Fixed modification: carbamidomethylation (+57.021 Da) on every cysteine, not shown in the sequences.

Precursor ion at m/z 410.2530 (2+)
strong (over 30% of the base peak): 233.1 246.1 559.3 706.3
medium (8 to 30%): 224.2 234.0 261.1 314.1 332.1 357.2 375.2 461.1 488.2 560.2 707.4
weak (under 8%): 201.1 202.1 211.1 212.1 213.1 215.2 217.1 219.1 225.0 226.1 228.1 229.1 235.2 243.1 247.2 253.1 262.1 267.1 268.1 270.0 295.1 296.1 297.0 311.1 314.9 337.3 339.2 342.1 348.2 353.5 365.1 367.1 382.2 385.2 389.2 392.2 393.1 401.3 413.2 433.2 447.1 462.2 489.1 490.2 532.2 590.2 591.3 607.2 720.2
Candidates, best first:
1. LFALEVK [good, 95%]
Elemental formula: C40H66N8O10; Precursor mass error: +1.5 ppm; Explained intensity: 71%; Bond coverage: 5 of 6; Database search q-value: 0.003; Precursor neutral mass: 818.491 Da; Order not shown by the fragments: V6-K7
Identified fragments: 228.1 y2-H2O+, 233.1 a2+, 243.1 b2-H2O+, 246.1 y2+, 261.1 b2+, 314.1 b3-H2O+, 332.1 b3+, 357.2 y3-H2O+, 375.2 y3+, 488.2 y4+, 489.1 y4+ iso1, 559.3 y5+, 560.2 y5+ iso1, 706.3 y6+, 707.4 y6+ iso1

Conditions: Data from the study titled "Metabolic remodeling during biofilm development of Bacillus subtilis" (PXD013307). Sample origin: Bacillus subtilis subsp. subtilis NCIB 3610 = ATCC 6051 = DSM 10. Experimental condition: strain: NCIB 3610; material: pellicle biofilm cells; time: 32 h. For digestion, trypsin was used. How were the ions fragmented? By HCD. Fragment masses are of low resolution, good to about 0.5 m/z.